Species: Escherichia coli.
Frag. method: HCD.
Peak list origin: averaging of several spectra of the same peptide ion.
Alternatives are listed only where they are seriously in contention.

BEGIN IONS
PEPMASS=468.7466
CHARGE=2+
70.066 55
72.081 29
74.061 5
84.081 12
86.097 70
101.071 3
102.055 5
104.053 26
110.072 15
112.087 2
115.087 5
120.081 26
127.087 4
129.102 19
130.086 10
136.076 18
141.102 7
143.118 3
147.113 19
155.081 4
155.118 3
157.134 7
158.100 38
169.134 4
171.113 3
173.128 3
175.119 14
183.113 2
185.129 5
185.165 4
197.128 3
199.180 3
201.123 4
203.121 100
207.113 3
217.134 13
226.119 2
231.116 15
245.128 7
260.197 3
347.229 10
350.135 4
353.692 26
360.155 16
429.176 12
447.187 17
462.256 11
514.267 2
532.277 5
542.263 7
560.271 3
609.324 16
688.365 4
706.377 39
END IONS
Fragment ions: y_1 +K at 147.11, y_2 +I at 260.20, y_3 +S at 347.23, y_4 +D at 462.26, y_5 +F at 609.32, y_6 +P at 706.38, y_6^2+ at 353.69, b_2 +MV at 231.12, y_1-18 at 129.10, y_1-17 at 130.09, y_6-18 at 688.37, a_2 at 203.12, VP-28 internal at 169.13, SI-28 internal at 173.13, SI-18 internal at 183.11, VP internal at 197.13, SI internal at 201.12, PF-28 internal at 217.13, PF internal at 245.13, FDS internal at 350.14, PFD internal at 360.16, PFDS internal at 447.19, PFDSI internal at 560.27, P immonium at 70.07, V immonium at 72.08, K-17 immonium at 84.08, L/I immonium at 86.10, M immonium at 104.05, F immonium at 120.08
Proposed peptide: MVPFDSIK
Est. probability: 99%
Elemental formula: C43H69N9O12S; Bonds covered: 6 of 7; Protein's organism: Escherichia coli; Stretches of unproven order: M1-V2